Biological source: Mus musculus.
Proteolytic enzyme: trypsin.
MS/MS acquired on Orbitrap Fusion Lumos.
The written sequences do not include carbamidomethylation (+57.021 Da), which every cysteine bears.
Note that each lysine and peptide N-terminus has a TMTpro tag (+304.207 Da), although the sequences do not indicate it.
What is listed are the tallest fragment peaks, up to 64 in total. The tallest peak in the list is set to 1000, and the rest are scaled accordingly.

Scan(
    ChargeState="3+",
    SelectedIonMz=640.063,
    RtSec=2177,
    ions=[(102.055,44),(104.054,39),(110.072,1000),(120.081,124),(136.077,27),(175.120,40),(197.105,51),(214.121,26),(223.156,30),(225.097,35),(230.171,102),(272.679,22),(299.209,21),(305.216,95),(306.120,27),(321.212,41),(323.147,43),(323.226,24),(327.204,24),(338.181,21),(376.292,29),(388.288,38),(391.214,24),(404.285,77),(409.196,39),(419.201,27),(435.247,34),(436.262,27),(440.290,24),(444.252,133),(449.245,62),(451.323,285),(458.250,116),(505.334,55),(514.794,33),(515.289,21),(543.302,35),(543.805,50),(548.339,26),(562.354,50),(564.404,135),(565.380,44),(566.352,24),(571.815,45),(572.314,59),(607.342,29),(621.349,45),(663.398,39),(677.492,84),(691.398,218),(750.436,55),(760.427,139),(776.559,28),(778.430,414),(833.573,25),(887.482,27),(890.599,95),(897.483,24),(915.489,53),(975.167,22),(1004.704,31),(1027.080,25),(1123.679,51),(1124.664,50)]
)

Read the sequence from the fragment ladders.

The precursor m/z of 640.063 at charge 3+ translates to a neutral mass of 1917.167 Da.

y ions in order from the C-terminus, measured from water plus a proton (19.018):
y1 451.323: +432.305 = K(+304.21)
y2 564.404: +113.081 = L/I
y3 677.492: +113.088 = L/I
y4 776.559: +99.067 = V
y5 833.573: +57.014 = G
y6 890.599: +57.026 = G
Step from the last y ion to MH+: 1027.58 = residues not identified by this step

b series, read from the N-terminus, beginning at a proton (1.007):
b1 404.285: +403.278 = V with the terminal +304.21
b2 505.334: +101.049 = T
b3 562.354: +57.020 = G
b4 691.398: +129.044 = E
b5 778.430: +87.032 = S
b6 915.489: +137.059 = H

Across the two ladders, b 915.489 to the complement of y 890.599: 113.09 = L/I

The peptide assignment is VTGESHIGGVLLK, for which the calculated mass is 1917.154 Da. The steps do not tell L from I, so the letters chosen there are not shown by the ladders.

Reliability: high
Fragment matches: 451.323: y1+, 564.404: y2+, 677.492: y3+, 776.559: y4+, 833.573: y5+, 890.599: y6+, 404.285: b1+, 505.334: b2+, 562.354: b3+, 691.398: b4+, 778.430: b5+, 915.489: b6+, 458.250: b6++, 514.794: b7++, 543.302: b8++, 571.815: b9++, 621.349: b10++, 760.427: b5-H2O+, 897.483: b6-H2O+, 449.245: b6-H2O++, 376.292: a1+, 663.398: a4+, 750.436: a5+, 197.105: int SH-CO, 214.121: int GGV, 225.097: int SH, 327.204: int IGGV, 338.181: int SHI, 102.055: imm. E, 110.072: imm. H, 305.216: whole tag, 572.314: b9++ iso1